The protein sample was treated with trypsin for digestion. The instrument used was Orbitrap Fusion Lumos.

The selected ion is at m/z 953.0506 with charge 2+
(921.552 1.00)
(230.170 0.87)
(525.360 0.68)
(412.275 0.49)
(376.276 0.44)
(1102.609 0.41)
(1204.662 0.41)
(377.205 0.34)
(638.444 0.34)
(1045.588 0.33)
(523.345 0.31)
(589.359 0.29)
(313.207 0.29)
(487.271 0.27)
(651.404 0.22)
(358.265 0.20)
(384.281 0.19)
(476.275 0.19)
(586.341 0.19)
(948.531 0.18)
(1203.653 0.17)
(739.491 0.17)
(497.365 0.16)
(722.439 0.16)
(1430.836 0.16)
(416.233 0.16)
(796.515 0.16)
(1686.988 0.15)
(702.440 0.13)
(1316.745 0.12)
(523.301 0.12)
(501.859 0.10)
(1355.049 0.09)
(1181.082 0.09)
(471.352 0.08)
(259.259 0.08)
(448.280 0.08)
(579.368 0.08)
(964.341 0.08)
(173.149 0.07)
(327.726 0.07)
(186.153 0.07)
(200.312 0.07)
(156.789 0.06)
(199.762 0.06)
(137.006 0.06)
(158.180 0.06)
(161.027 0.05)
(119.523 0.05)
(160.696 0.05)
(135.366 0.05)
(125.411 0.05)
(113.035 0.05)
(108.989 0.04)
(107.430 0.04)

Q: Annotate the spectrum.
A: [(376.276, "y1+"), (523.345, "y2+"), (651.404, "y3+"), (722.439, "y4+"), (948.531, "y6+"), (1045.588, "y7+"), (523.301, "y7++"), (1102.609, "y8+"), (1203.653, "y9+"), (1316.745, "y10+"), (377.205, "b1+"), (476.275, "b2+"), (589.359, "b3+"), (702.440, "b4+"), (358.265, "y1-H2O+"), (412.275, "b2-CH4SO+"), (525.360, "b3-CH4SO+"), (638.444, "b4-CH4SO+"), (739.491, "b5-CH4SO+"), (796.515, "b6-CH4SO+"), (448.280, "a2+"), (230.170, "intact tag")]

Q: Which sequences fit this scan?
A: (tmt)-M(ox)VIITGPPEAQFK(tmt)
Reliability: 99%

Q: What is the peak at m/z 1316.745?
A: The peak at m/z 1316.745 comes from y10+, that is, the last 10 residues (ITGPPEAQFK), charge 1+.

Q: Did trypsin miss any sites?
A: None.

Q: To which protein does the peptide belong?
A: Insulin like growth factor 2 mRNA binding protein 2 (A0A8C0MLG2), residues 899 to 911; the same sequence is also encoded elsewhere (other genes: 9).

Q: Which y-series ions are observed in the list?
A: y1, y2, y3, y4, y6, y7, y8, y9 and y10.